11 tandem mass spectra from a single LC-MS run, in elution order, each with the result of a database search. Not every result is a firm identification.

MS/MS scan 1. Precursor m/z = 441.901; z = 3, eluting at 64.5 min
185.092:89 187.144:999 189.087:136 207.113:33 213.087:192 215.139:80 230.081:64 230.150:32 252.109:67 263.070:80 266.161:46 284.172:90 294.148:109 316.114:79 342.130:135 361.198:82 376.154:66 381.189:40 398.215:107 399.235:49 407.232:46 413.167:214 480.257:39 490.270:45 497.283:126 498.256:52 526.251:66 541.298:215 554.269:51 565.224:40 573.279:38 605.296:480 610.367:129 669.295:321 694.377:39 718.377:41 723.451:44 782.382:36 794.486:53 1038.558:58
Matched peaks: y2+ = 284.17, y3+ = 398.22, y4+ = 497.28, y5+ = 610.37, y6+ = 723.45, y7+ = 794.49, y9+ = 1038.56, b2+ = 189.09, y2-H2O+ = 266.16, y3-NH3+ = 381.19, y4-NH3+ = 480.26
Match: STPDEAIIVNHK - 0.99
Formula: C57H94N16O20
Theoretical neutral mass: 1322.6830 Da
Cleavages seen: 8 of 11
Organism: Chlorobaculum tepidum
Further peaks fit a co-eluting peptide: TIDM[Oxidation]LM[Oxidation]K [z=2] - b2+ = 215.14, y2+ = 294.15, y3+ = 407.23, y4+ = 554.27, y5+ = 669.30, y6+ = 782.38

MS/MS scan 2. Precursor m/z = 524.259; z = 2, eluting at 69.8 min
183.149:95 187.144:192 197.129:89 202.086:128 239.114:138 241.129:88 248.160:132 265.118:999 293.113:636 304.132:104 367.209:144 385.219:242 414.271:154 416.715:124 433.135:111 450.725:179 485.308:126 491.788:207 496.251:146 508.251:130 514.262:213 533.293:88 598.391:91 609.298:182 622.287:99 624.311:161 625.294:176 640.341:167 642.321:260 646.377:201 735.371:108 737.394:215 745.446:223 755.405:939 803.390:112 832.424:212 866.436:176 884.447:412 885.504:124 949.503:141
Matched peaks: y7+ = 803.39, y8++ = 450.73
Match: FPDANLENK - 0.90
Formula: C46H70N12O16
Theoretical neutral mass: 1046.5033 Da
Cleavages seen: 2 of 8
Organism: Chlorobaculum tepidum
Further peaks fit a co-eluting peptide: VGM[Oxidation]VLEGTVK [z=2] - b3+ = 304.13, y5+ = 533.29, y6+ = 646.38, y7+ = 745.45, y9+ = 949.50

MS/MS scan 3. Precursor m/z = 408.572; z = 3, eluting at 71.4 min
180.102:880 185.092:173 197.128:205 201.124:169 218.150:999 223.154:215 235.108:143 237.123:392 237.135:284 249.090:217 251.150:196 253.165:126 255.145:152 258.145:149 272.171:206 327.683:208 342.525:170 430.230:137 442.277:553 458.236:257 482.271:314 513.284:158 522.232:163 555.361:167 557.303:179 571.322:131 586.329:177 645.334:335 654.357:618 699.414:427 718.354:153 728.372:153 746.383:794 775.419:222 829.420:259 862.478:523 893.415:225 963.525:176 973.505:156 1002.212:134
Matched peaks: y6+ = 775.42, y8++ = 513.28, y8+++ = 342.53, y2-H2O+ = 258.15
Match: VVHIKEELEK - 0.60
Further peaks fit a co-eluting peptide: IM[Oxidation]TYLRPDAK [z=3] - y2+ = 218.15, y4+ = 430.23, y5+ = 586.33, y6+ = 699.41, y7+ = 862.48, y8+ = 963.53

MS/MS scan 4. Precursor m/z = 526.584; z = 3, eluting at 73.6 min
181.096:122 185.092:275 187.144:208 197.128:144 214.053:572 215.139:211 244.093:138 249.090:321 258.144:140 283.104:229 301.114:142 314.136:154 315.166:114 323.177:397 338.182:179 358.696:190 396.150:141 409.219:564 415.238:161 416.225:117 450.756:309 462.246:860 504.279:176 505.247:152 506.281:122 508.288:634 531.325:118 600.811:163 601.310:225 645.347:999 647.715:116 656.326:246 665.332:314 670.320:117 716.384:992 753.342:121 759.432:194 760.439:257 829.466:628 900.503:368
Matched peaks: y2+ = 338.18, y3+ = 409.22, y4+ = 508.29, y5+ = 645.35, y5++ = 323.18, y6+ = 716.38, y6++ = 358.70, y7+ = 829.47, y7++ = 415.24, y8+ = 900.50, y8++ = 450.76, y11++ = 600.81, y12++ = 665.33, b2+ = 249.09, y12-H2O++ = 656.33, b2-CH4SO+ = 185.09, b3-CH4SO+ = 314.14, int(NE) = 244.09, int(EGN-H2O) = 283.10, int(EGN) = 301.11, y11++ iso1 = 601.31
Match: TM[Oxidation]EGNEALAHVAYR - 0.99
Formula: C66H104N20O23S
Theoretical neutral mass: 1576.7304 Da
Cleavages seen: 9 of 13
Organism: Chlorobaculum tepidum

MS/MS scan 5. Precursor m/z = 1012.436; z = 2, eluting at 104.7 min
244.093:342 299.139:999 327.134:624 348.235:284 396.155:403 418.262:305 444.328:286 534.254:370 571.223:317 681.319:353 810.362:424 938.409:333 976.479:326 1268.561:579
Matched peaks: y5+ = 534.25, y6+ = 681.32, y7+ = 810.36, y8+ = 938.41, y11+ = 1268.56, b2+ = 327.13, b3-H2O+ = 396.16, a2+ = 299.14, int(NE) = 244.09
Match: YYSVNEGSWQEFNDGTK - 0.90
Formula: C90H122N22O32
Theoretical neutral mass: 2022.8595 Da
Cleavages seen: 6 of 16
Organism: Chlorobaculum tepidum

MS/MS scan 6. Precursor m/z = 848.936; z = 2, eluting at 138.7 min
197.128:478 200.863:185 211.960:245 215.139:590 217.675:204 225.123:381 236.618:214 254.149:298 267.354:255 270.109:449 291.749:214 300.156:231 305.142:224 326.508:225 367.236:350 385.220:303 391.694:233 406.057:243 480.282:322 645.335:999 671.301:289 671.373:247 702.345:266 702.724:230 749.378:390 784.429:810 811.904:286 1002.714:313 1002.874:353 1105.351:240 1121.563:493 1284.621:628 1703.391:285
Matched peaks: y3+ = 385.22, y5+ = 645.34, y9+ = 1121.56, y10+ = 1284.62, b3+ = 300.16, b2-H2O+ = 225.12, a2+ = 215.14
Match: EIGIYSEIFPYHTK - 0.90
Formula: C81H117N17O23
Theoretical neutral mass: 1695.8508 Da
Cleavages seen: 5 of 13
Organism: Chlorobaculum tepidum

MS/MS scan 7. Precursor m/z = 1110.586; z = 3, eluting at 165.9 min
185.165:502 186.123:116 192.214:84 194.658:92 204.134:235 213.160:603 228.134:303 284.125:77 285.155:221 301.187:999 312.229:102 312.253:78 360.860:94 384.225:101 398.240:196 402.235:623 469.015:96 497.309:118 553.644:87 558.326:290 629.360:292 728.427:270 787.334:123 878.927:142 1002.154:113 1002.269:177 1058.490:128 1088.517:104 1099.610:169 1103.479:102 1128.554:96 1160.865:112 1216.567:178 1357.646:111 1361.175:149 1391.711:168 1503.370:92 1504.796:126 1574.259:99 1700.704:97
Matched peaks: y2+ = 204.13, y3+ = 301.19, y4+ = 402.24, y6+ = 558.33, y7+ = 629.36, y8+ = 728.43, y12+ = 1099.61, y14+ = 1391.71, y15+ = 1504.80, b2+ = 213.16, b3+ = 312.23, b5+ = 497.31, y2-H2O+ = 186.12, y4-H2O+ = 384.23, a2+ = 185.17, int(VQ) = 228.13, int(VQG) = 285.16, int(VQGI) = 398.24
Match: LVVQGITGGEGTFHTSQILEYGTNVVAGVTPGK - 0.90
Formula: C148H237N39O48
Theoretical neutral mass: 3328.7303 Da
Cleavages seen: 12 of 32
Organism: Chlorobaculum tepidum

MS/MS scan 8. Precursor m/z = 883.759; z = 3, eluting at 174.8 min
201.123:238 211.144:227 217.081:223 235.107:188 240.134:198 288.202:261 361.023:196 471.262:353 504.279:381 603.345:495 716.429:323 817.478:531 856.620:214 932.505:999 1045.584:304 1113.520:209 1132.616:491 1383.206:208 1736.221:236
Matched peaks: y2+ = 288.20, y4+ = 504.28, y5+ = 603.35, y6+ = 716.43, y7+ = 817.48, y8+ = 932.51, y9+ = 1045.58, y10+ = 1132.62, b2-H2O+ = 240.13, int(SI) = 201.12, int(DT) = 217.08, int(FS) = 235.11
Match: EKEFTFGGEDETFSIDTLVSEIR - 0.90
Formula: C117H177N27O43
Theoretical neutral mass: 2648.2494 Da
Cleavages seen: 8 of 22
Organism: Chlorobaculum tepidum

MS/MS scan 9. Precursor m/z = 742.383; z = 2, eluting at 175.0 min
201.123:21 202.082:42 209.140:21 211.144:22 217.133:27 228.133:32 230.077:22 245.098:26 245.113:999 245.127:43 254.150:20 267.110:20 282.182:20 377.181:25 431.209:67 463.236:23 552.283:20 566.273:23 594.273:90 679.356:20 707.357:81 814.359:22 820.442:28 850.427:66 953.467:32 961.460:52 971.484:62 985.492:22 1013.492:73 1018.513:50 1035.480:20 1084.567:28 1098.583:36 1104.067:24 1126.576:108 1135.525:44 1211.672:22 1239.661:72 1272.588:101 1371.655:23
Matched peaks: y2+ = 245.11, b7+ = 850.43, b8+ = 1013.49, b9+ = 1126.58, b10+ = 1239.66, a8+ = 985.49, a9+ = 1098.58, a10+ = 1211.67, int(IP) = 211.14, int(PFW) = 431.21, int(WYL) = 463.24, int(YPFW) = 594.27, int(PFWYL) = 707.36, int(PFWYLI) = 820.44
Match: AKGYPFWYLIPE - 0.90
Formula: C76H102N14O17
Theoretical neutral mass: 1482.7547 Da
Cleavages seen: 4 of 11
Organism: Chlorobaculum tepidum

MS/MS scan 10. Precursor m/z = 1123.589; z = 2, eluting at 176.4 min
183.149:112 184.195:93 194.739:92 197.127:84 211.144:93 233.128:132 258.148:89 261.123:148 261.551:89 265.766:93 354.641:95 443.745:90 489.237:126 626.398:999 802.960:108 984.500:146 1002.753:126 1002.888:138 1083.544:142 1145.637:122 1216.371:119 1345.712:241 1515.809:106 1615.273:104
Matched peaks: y5+ = 626.40, y10+ = 1145.64, y12+ = 1345.71, y14+ = 1515.81, b10-H2O+ = 1083.54, int(PY-CO) = 233.13, int(PY) = 261.12, int(PYLD) = 489.24
Match: LEPYLDGIAEYAGLDPQLLR - 0.60

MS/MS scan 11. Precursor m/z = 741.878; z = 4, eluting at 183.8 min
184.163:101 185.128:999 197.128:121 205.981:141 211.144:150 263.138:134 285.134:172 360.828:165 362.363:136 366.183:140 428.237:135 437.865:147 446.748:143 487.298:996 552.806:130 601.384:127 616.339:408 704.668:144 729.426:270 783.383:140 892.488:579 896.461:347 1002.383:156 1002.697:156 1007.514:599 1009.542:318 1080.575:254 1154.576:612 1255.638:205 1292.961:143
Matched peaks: y4+ = 487.30, y5+ = 616.34, y6+ = 729.43, y7+ = 892.49, y7++ = 446.75, y8+ = 1007.51, y9+ = 1154.58, y10+ = 1255.64, b2+ = 185.13, b11+ = 1080.58, int(FH) = 285.13
Match: IAIAAAFHDLGIWTDNTFDYLEPSKR - 0.90
Formula: C137H202N34O40
Theoretical neutral mass: 2963.4818 Da
Cleavages seen: 9 of 25
Organism: Chlorobaculum tepidum

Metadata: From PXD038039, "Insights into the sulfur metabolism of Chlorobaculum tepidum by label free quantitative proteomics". The sample under study is from Chlorobaculum tepidum TLS. Sample details: material: whole cell lysate; time: 40 hours post incubation. Protease: trypsin. Ion dissociation was performed by HCD.